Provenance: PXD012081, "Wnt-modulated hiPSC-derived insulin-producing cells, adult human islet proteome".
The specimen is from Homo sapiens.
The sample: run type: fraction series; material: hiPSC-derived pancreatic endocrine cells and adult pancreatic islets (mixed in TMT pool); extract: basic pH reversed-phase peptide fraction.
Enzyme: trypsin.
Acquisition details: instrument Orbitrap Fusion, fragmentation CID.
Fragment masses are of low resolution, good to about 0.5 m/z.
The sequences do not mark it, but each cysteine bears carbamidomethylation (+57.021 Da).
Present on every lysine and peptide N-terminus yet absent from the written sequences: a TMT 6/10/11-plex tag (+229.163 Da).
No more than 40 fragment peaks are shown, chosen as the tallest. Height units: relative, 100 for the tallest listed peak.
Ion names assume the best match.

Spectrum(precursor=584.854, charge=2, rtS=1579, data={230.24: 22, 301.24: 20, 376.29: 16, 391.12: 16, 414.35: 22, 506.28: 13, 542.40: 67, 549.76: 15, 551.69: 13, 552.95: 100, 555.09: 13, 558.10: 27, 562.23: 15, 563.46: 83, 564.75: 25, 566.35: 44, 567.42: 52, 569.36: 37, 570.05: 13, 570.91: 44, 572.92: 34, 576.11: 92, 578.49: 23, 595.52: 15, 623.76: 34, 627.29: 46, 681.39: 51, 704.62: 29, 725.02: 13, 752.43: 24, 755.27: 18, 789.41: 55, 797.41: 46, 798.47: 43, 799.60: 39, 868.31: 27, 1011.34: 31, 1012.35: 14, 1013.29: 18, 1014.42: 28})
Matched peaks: 301.24: b1, 414.35: b2, 542.40: b3, 576.11: p-H2O++, 627.29: y5, 752.43: b5, 755.27: y6, 868.31: y7
Possible peptides:
  ALQPLNQR (confidence 0.98)
Monoisotopic mass: 1167.6927 Da
Matched intensity: 24%
Neutral mass: 1167.693 Da